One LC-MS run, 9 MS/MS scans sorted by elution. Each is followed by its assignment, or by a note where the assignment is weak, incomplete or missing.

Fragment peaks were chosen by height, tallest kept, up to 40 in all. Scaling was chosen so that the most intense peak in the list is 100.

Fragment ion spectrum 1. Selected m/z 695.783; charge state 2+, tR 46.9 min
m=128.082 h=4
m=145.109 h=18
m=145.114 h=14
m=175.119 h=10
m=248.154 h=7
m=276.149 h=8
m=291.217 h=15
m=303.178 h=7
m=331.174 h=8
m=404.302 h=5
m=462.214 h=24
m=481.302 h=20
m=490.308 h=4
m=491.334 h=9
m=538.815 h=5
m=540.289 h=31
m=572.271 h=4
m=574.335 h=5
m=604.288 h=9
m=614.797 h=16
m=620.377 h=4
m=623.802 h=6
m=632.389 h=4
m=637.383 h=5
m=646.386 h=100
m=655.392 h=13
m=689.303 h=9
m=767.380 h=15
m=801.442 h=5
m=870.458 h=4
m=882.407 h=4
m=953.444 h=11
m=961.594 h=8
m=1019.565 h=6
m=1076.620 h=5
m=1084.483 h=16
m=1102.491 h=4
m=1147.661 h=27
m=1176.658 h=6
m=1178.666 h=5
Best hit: [+144.1021]-MADTGS[+79.9663]PGM[+15.9949]QR - 0.85; alternatively [+144.1021]-MADT[+79.9663]GSPGM[+15.9949]QR - 0.15
Too few site-determining ions to place the modification firmly.
Elemental formula: C48[13C]3H88N16[15N]O22PS2
Bond coverage: 5 of 10
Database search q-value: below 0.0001
Observed mass: 1389.551 Da
Ions assigned (first sequence): 175.12 -> y1, 303.18 -> y2, 604.29 -> y5, 276.15 -> b1, 462.21 -> b3, 540.29 -> y5-CH4SO, 689.30 -> b6-H3PO4, 248.15 -> a1, 145.11 -> whole tag

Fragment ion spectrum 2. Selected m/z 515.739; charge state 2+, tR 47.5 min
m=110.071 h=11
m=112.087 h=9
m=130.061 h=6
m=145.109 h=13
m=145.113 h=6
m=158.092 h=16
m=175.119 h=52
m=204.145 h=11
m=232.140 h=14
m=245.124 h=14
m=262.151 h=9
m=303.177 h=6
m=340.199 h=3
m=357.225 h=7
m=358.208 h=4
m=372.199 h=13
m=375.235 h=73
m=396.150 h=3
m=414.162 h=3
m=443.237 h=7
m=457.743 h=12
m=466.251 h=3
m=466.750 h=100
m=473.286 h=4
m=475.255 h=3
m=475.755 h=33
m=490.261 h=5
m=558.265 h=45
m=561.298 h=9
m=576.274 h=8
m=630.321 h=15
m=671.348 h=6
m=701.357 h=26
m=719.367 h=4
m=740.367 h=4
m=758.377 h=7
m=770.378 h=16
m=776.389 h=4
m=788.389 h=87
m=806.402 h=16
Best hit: [+144.1021]-SAS[+79.9663]ADLSR - 0.99
Elemental formula: C35[13C]3H68N12[15N]O18P
Bond coverage: 7 of 7
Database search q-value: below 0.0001
Observed mass: 1029.463 Da
Ions assigned: 175.12 -> y1, 262.15 -> y2, 375.24 -> y3, 490.26 -> y4, 561.30 -> y5, 232.14 -> b1, 303.18 -> b2, 158.09 -> y1-NH3, 245.12 -> y2-NH3, 357.23 -> y3-H2O, 358.21 -> y3-NH3, 630.32 -> y6-H3PO4, 701.36 -> y7-H3PO4, 372.20 -> b3-H3PO4, 443.24 -> b4-H3PO4, 558.27 -> b5-H3PO4, 671.35 -> b6-H3PO4, 758.38 -> b7-H3PO4, 204.15 -> a1, 466.75 -> parent-H3PO4(2+), 112.09 -> immonium R-NH3, 145.11 -> whole tag

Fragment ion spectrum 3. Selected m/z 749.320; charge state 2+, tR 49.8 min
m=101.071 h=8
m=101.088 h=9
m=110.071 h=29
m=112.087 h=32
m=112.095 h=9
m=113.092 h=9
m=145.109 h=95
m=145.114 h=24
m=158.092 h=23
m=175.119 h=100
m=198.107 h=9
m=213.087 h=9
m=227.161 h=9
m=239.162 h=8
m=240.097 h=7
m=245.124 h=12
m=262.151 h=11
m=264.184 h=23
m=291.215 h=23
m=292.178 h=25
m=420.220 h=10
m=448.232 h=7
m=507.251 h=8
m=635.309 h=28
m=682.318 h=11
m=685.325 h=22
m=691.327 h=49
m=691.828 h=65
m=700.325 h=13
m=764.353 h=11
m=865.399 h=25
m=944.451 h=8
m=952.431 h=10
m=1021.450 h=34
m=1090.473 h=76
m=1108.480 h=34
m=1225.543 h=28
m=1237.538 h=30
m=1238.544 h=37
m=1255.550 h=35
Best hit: [+144.1021]-FSS[+79.9663]STEQSSASR - 0.90; alternatively [+144.1021]-FS[+79.9663]SSTEQSSASR - 0.05
Too few site-determining ions to place the modification firmly.
Elemental formula: C54[13C]3H93N17[15N]O27P
Bond coverage: 9 of 11
Observed mass: 1496.625 Da
Ions assigned (first sequence): 175.12 -> y1, 262.15 -> y2, 420.22 -> y4, 507.25 -> y5, 635.31 -> y6, 764.35 -> y7, 865.40 -> y8, 952.43 -> y9, 292.18 -> b1, 158.09 -> y1-NH3, 245.12 -> y2-NH3, 1021.45 -> y10-H3PO4, 1108.48 -> y11-H3PO4, 448.23 -> b3-H3PO4, 1225.54 -> b11-H3PO4, 264.18 -> a1, 101.07 -> immonium Q, 112.09 -> immonium R-NH3, 145.11 -> whole tag

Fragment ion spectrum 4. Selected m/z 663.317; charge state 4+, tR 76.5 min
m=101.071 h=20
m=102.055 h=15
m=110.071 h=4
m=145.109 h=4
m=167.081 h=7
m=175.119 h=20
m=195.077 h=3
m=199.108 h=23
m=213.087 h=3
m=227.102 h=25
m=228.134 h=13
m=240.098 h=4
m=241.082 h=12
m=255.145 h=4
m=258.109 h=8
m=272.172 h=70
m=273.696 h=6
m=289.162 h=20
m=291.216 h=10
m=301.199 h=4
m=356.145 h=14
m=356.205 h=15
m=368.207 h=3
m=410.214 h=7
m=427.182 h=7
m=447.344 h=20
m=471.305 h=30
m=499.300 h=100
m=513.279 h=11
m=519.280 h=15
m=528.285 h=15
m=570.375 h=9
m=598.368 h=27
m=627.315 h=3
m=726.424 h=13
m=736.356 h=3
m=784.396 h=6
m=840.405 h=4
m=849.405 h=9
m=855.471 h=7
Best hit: [+144.1021]-GSPIVQEPEEASEPK[+144.1021]EESS[+79.9663]PR - 0.80; alternatively [+144.1021]-GSPIVQEPEEASEPK[+144.1021]EES[+79.9663]SPR - 0.05
Too few site-determining ions to place the modification firmly.
Observed mass: 2649.239 Da
Ions assigned (first sequence): 175.12 -> y1, 272.17 -> y2, 289.16 -> b2, 499.30 -> b4, 598.37 -> b5, 726.42 -> b6, 855.47 -> b7, 255.15 -> y2-NH3, 528.29 -> y8-H3PO4(2+), 736.36 -> y12-H3PO4(2+), 849.41 -> y14-H3PO4(2+), 368.21 -> b3-H2O, 471.31 -> a4, 570.38 -> a5, 199.11 -> int EP-CO, 227.10 -> int EP, 228.13 -> int VQ, 240.10 -> int QE-H2O, 258.11 -> int QE, 356.15 -> int EPE, 427.18 -> int PEEA, 101.07 -> immonium Q, 102.06 -> immonium E, 145.11 -> whole tag

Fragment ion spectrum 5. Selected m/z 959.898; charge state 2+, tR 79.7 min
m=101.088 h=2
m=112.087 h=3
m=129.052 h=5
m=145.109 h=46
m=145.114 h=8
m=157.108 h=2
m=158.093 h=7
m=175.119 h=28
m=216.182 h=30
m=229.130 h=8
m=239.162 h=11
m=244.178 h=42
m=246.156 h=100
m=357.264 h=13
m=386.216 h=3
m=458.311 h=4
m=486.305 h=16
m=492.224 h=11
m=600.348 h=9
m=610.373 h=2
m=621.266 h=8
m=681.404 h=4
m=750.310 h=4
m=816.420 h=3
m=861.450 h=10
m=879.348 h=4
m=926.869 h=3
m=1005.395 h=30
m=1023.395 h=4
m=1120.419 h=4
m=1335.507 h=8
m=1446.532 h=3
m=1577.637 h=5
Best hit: [+144.1021]-VIENTDGS[+79.9663]EEEMDAR - 0.98
Elemental formula: C70[13C]3H120N20[15N]O35PS
Bond coverage: 11 of 14
Observed mass: 1917.781 Da
Ions assigned: 175.12 -> y1, 246.16 -> y2, 492.22 -> y4, 621.27 -> y5, 750.31 -> y6, 879.35 -> y7, 244.18 -> b1, 357.26 -> b2, 486.31 -> b3, 600.35 -> b4, 816.42 -> b6, 157.11 -> y1-H2O, 158.09 -> y1-NH3, 229.13 -> y2-NH3, 1005.40 -> y9-H3PO4, 1120.42 -> y10-H3PO4, 1335.51 -> y12-H3PO4, 1577.64 -> y14-H3PO4, 216.18 -> a1, 458.31 -> a3, 112.09 -> immonium R-NH3, 145.11 -> whole tag

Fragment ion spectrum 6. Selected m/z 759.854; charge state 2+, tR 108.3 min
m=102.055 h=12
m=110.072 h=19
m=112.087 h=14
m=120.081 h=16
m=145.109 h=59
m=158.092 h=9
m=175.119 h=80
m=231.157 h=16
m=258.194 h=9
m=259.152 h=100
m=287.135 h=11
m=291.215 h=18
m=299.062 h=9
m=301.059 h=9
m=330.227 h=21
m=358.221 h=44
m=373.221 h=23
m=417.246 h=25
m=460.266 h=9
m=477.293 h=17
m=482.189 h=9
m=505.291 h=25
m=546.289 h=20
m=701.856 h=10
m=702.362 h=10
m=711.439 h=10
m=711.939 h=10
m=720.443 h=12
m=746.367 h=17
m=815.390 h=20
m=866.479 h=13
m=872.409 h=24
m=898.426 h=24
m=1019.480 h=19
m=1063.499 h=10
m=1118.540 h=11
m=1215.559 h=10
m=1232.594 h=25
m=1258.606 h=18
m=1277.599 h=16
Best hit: [+144.1021]-NVFTS[+79.9663]AEELER - 0.98
Elemental formula: C59[13C]3H100N16[15N]O25P
Bond coverage: 7 of 10
Observed mass: 1517.693 Da
Ions assigned: 175.12 -> y1, 417.25 -> y3, 546.29 -> y4, 746.37 -> y6, 259.15 -> b1, 358.22 -> b2, 505.29 -> b3, 158.09 -> y1-NH3, 287.14 -> y2-NH3, 815.39 -> y7-H3PO4, 1063.50 -> y9-H3PO4, 231.16 -> a1, 330.23 -> a2, 477.29 -> a3, 102.06 -> immonium E, 112.09 -> immonium R-NH3, 120.08 -> immonium F, 145.11 -> whole tag

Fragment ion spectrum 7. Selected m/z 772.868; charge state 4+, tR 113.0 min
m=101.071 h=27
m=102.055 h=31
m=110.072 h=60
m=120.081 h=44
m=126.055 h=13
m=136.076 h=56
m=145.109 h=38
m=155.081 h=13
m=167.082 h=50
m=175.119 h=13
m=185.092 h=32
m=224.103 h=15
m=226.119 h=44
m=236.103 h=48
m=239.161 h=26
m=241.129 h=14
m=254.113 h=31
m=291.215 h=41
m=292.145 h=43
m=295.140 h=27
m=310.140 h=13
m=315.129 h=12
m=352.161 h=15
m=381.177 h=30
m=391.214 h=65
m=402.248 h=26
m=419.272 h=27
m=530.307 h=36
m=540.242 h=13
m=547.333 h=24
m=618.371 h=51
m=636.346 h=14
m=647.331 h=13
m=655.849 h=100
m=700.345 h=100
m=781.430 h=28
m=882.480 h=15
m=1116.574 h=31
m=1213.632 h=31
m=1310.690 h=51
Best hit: [+144.1021]-M[+15.9949]VPPDAPSSVSTGS[+79.9663]PQPPSFTYAQQK[+144.1021] - 0.30; alternatively [+144.1021]-M[+15.9949]VPPDAPS[+79.9663]SVSTGSPQPPSFTYAQQK[+144.1021] - 0.25; alternatively [+144.1021]-M[+15.9949]VPPDAPSS[+79.9663]VSTGSPQPPSFTYAQQK[+144.1021] - 0.20; alternatively [+144.1021]-M[+15.9949]VPPDAPSSVS[+79.9663]TGSPQPPSFTYAQQK[+144.1021] - 0.10; alternatively none of these - 0.15
Too few site-determining ions to place the modification firmly.
Observed mass: 3087.443 Da
Ions assigned (first sequence): 291.22 -> y1, 419.27 -> y2, 547.33 -> y3, 618.37 -> y4, 781.43 -> y5, 882.48 -> y6, 1116.57 -> y8, 1213.63 -> y9, 1310.69 -> y10, 655.85 -> y10(2+), 292.15 -> b1, 391.21 -> b2, 700.35 -> b5, 402.25 -> y2-NH3, 530.31 -> y3-NH3, 647.33 -> y10-NH3(2+), 636.35 -> b5-CH4SO, 167.08 -> int PS-H2O, 185.09 -> int PS, 226.12 -> int PQ, 310.14 -> int PPD, 381.18 -> int PPDA, 101.07 -> immonium Q, 120.08 -> immonium F, 136.08 -> immonium Y, 145.11 -> whole tag

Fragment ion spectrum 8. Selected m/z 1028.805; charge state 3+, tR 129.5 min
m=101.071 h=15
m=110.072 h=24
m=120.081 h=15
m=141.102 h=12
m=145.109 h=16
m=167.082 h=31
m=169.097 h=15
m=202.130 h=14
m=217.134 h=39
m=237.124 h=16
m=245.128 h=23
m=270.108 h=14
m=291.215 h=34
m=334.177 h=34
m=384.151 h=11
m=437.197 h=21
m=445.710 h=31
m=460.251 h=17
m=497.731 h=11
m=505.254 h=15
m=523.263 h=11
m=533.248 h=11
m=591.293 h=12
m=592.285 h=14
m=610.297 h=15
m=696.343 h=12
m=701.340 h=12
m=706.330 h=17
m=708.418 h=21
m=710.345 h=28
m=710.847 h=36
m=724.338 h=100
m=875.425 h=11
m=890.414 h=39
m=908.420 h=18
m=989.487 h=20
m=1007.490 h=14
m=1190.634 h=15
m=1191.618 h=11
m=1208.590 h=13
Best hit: [+144.1021]-GFSSSNPSVVSQPASSDPHRS[+79.9663]PFGNPFA - 0.85; alternatively none of these - 0.15
Elemental formula: C129[13C]3H195N37[15N]O46P
Bond coverage: 8 of 27
Observed mass: 3083.393 Da
Ions assigned: 237.12 -> y2, 334.18 -> y3, 202.13 -> b1, 523.26 -> b4, 610.30 -> b5, 724.34 -> b6, 908.42 -> b8, 1007.49 -> b9, 1208.59 -> y11-H3PO4, 505.25 -> b4-H2O, 592.29 -> b5-H2O, 706.33 -> b6-H2O, 890.41 -> b8-H2O, 989.49 -> b9-H2O, 696.34 -> a6, 141.10 -> int PA-CO, 169.10 -> int PA, 217.13 -> int PF-CO, 245.13 -> int PF, 101.07 -> immonium Q, 110.07 -> immonium H, 120.08 -> immonium F, 145.11 -> whole tag

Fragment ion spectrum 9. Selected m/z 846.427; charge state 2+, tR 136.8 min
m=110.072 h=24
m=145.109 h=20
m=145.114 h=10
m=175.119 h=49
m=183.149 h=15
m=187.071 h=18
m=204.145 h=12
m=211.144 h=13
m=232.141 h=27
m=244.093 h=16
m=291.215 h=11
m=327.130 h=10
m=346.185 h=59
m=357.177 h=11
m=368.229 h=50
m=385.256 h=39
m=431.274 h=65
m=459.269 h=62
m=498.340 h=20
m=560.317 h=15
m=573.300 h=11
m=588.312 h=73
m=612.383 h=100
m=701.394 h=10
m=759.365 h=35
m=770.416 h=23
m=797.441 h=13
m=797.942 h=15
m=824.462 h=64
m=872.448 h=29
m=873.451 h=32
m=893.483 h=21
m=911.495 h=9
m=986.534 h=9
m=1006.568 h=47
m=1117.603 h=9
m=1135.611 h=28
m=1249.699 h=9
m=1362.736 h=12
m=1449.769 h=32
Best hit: [+144.1021]-SNLELS[+79.9663]PDNLPLR - 0.99
Elemental formula: C67[13C]3H119N19[15N]O26P
Bond coverage: 10 of 12
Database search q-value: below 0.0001
Observed mass: 1690.839 Da
Ions assigned: 175.12 -> y1, 385.26 -> y3, 498.34 -> y4, 612.38 -> y5, 824.46 -> y7, 232.14 -> b1, 346.19 -> b2, 459.27 -> b3, 588.31 -> b4, 701.39 -> b5, 368.23 -> y3-NH3, 893.48 -> y8-H3PO4, 1006.57 -> y9-H3PO4, 1135.61 -> y10-H3PO4, 1362.74 -> y12-H3PO4, 770.42 -> b6-H3PO4, 204.15 -> a1, 431.27 -> a3, 560.32 -> a4, 797.44 -> parent-H3PO4(2+), 183.15 -> int LP-CO, 211.14 -> int LP, 327.13 -> int PDN, 357.18 -> int NLE, 145.11 -> whole tag, 797.94 -> parent-H3PO4(2+) M+1

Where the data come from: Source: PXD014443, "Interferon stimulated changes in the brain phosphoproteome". Organism(s): Mus musculus. The sample: material: primary astrocytes; extract: singly phosphorylated peptides; fraction: 2. Proteolytic enzyme: trypsin. Instrument for these spectra: Q Exactive.